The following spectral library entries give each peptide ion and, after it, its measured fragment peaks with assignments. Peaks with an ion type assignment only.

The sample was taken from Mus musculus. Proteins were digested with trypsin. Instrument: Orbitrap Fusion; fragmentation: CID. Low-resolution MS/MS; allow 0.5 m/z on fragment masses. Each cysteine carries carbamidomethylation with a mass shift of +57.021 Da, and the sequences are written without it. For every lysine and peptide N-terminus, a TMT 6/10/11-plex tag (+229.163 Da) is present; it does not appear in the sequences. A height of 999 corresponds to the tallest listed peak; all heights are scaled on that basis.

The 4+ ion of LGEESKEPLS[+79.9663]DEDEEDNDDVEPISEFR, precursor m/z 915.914
322.15 = 143 (y2)
538.24 = 453 (y4)
539.16 = 131 (y4 iso1)
721.60 = 179 (b9++)
748.42 = 927 (y6)
877.41 = 999 (y7)
960.48 = 135 (y16-H2O++)
984.66 = 146 (b13++)
1091.64 = 156 (y9)
1113.42 = 158 (b15++)
1122.06 = 142 (b16-H3PO4++)
1171.09 = 316 (b16++)
1457.62 = 551 (b21++)
1458.38 = 697 (y22++)
Posterior probability: 85%
Next best: LGEES[+79.9663]KEPLSDEDEEDNDDVEPISEFR [15%]

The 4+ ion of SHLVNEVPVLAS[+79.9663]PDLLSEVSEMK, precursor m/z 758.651
376.31 = 411 (y1)
377.34 = 43 (y1 iso1)
455.34 = 269 (b6++)
504.87 = 999 (b7++)
507.32 = 720 (y2)
508.32 = 129 (y2 iso1)
602.93 = 226 (b9++)
636.33 = 183 (y3)
637.39 = 55 (y3 iso1)
659.34 = 279 (b10++)
694.98 = 399 (b11++)
705.43 = 52 (y4-H2O)
723.37 = 392 (y4)
729.64 = 149 (b12-H3PO4++)
822.62 = 115 (y12++)
884.63 = 98 (b14++)
941.13 = 194 (b15++)
997.84 = 297 (b16++)
1008.56 = 100 (b7)
1009.42 = 44 (b7 iso1)
1012.42 = 88 (y16++)
1038.59 = 92 (y7)
1105.75 = 216 (b18++ or b8)
1263.42 = 206 (b21++)
Posterior probability: 99%